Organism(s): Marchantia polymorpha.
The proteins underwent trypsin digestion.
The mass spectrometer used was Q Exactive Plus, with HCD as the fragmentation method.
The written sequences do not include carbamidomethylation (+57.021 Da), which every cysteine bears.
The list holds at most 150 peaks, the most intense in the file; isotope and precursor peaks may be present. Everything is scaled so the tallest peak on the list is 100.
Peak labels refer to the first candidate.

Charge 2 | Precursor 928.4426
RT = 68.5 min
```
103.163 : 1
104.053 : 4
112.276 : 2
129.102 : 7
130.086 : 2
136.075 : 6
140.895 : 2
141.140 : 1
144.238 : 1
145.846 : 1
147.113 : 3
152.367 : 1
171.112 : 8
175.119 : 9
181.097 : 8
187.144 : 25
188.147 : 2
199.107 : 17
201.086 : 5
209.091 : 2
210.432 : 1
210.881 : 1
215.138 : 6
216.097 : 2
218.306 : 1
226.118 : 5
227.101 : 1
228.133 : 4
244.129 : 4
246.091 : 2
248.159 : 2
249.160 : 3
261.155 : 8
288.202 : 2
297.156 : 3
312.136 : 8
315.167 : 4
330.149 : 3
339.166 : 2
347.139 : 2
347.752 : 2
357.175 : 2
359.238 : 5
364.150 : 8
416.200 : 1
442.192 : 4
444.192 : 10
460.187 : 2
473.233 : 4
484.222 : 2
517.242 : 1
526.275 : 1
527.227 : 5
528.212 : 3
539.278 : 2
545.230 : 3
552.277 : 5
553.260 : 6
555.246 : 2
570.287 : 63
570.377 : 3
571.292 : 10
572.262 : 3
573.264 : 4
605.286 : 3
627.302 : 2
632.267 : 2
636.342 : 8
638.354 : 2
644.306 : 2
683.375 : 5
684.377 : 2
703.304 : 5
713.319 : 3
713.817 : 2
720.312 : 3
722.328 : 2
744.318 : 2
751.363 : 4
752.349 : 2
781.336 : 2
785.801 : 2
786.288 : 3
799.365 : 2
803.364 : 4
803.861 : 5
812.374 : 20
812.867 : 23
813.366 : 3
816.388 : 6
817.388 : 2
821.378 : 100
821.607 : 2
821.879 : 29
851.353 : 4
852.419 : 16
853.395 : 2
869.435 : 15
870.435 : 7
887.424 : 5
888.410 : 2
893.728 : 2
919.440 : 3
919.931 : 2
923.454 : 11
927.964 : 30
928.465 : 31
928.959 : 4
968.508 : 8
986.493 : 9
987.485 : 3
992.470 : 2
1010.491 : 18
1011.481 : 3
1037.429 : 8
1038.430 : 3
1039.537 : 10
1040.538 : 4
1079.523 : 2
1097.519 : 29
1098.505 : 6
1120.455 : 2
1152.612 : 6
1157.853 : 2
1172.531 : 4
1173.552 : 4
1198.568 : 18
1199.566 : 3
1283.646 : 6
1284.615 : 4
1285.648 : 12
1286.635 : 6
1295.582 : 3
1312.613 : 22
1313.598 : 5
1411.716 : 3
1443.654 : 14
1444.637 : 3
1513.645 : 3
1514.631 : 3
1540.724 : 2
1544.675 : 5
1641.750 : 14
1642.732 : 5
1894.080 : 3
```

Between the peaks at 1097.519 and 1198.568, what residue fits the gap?
Gap: 101.049 | Match: threonine (T) | Residue mass: 101.048

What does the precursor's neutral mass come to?
1854.871 Da [(m/z − 1.00728) × 2].

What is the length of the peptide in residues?
The peptide has 17 residues.

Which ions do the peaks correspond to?
175.119 is y1 | 288.202 is y2 | 359.238 is y3 | 636.342 is y5 | 852.419 is y7 | 923.454 is y8 | 1010.491 is y9 | 1097.519 is y10 | 1198.568 is y11 | 1312.613 is y12 | 1443.654 is y13 | 722.328 is y13++ | 1641.750 is y15 | 821.378 is y15++ | 215.138 is b2 | 992.470 is y9-H2O | 1295.582 is y12-NH3 | 713.319 is y13-H2O++ | 812.374 is y15-H2O++ | 812.867 is y15-NH3++ | 187.144 is a2 | 919.440 is prec-H2O++ | 171.112 is int PT-CO | 181.097 is int PT-H2O | 199.107 is int PT | 216.097 is int NT | 246.091 is int MN | 312.136 is int PTM-H2O | 330.149 is int PTM | 347.139 is int TMN | 444.192 is int PTMN | 632.267 is int PTMNTS | 104.053 is imm(M) | 136.075 is imm(Y) | 188.147 is a2 iso1 | 713.817 is y13-H2O++ iso1 | 813.366 is y15-NH3++ iso1 | 821.879 is y15++ iso1 | 1199.566 is y11 iso1

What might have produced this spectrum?
TIPTMNTSSATDNYAIR
Confidence: firm, 99%
Probably co-isolated: DKAEQMIAVGELPPDNK (2+), giving 147.113 is y1 | 244.129 is b2 | 261.155 is y2 | 315.167 is b3 | 473.233 is y4 | 570.287 is y5 | 572.262 is b5 | 683.375 is y6 | 703.304 is b6 | 816.388 is b7 | 869.435 is y8 | 887.424 is b8 | 968.508 is y9 | 986.493 is b9 | 1039.537 is y10 | 1285.648 is b12 | 1411.716 is y13